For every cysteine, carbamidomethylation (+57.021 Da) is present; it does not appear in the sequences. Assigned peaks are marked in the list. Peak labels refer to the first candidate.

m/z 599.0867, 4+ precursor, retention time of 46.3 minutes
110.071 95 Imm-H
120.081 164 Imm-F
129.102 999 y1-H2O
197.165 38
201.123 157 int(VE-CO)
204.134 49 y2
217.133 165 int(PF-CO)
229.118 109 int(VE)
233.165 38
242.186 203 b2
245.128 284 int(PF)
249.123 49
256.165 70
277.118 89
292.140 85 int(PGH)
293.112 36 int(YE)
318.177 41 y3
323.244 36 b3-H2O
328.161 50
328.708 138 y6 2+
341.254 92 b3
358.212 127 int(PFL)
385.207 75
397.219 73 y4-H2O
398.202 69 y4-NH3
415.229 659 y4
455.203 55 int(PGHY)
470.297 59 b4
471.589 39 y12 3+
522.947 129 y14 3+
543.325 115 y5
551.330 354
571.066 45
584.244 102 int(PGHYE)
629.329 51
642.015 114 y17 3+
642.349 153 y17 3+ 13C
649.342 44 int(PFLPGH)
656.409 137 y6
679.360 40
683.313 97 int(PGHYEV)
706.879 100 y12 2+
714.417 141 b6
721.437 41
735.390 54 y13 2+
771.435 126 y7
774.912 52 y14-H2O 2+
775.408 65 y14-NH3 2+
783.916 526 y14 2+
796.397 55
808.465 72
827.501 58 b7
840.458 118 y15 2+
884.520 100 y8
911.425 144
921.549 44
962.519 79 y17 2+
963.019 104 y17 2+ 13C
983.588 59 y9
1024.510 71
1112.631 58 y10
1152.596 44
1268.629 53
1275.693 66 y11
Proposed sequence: LKVEPFLPGHYEVLDLKPNGK (0.99)
Molecular formula: C113H177N27O30; Precursor error: +0.9 ppm; Explained intensity: 82%; Cleavages seen: 17 of 20; From protein: Asparagine synthetase [glutamine-hydrolyzing] (ASNS, P08243); Protein positions: 175-195; Observed mass: 2392.318 Da; Stretches of unproven order: L1-K2, P5-F6, G20-K21

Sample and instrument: Material from Homo sapiens was analysed. Peptide fragmentation: HCD.